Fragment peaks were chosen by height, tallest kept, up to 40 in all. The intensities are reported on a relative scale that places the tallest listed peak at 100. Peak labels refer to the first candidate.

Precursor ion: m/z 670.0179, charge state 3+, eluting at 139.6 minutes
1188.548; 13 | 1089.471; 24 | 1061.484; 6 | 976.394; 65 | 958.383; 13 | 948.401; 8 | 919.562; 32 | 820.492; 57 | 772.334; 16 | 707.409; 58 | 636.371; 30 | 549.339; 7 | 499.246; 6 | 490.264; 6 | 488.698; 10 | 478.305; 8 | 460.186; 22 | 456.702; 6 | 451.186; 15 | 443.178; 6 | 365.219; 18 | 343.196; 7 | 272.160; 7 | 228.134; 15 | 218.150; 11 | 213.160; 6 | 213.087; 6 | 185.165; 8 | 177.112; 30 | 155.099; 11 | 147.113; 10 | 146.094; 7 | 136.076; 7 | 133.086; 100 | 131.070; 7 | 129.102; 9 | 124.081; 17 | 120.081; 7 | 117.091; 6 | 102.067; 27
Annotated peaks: 147.113 = y1+ +K, 218.150 = y2+ +A, 365.219 = y3+ +F, 478.305 = y4+ +L, 549.339 = y5+ +A, 636.371 = y6+ +S, 707.409 = y7+ +A, 820.492 = y8+ +L, 919.562 = y9+ +V, 772.334 = b7+, 976.394 = b9+ +M[Oxidation]G, 1089.471 = b10+ +L, 1188.548 = b11+ +V, 129.102 = y1-H2O+, 958.383 = b9-H2O+, 948.401 = a9+, 1061.484 = a10+, 185.165 = int LV-CO, 213.160 = int LV, 272.160 = int LAS, 343.196 = int LASA, 443.178 = int PTED, 120.081 = immonium F
Interpretation: LPTEDSEM[Oxidation]GLVLASALFAK - very high, 98%
Intensity explained: 59% | Protein match: NADH-cytochrome b5 reductase 2 (MCR1, P36060) | Position in protein: 75-93

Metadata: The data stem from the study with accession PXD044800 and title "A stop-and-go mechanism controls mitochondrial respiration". The sample originates from Saccharomyces cerevisiae. The sample: material: mitochondria. Digestion protease: trypsin. Acquisition was done on Orbitrap Exploris 480.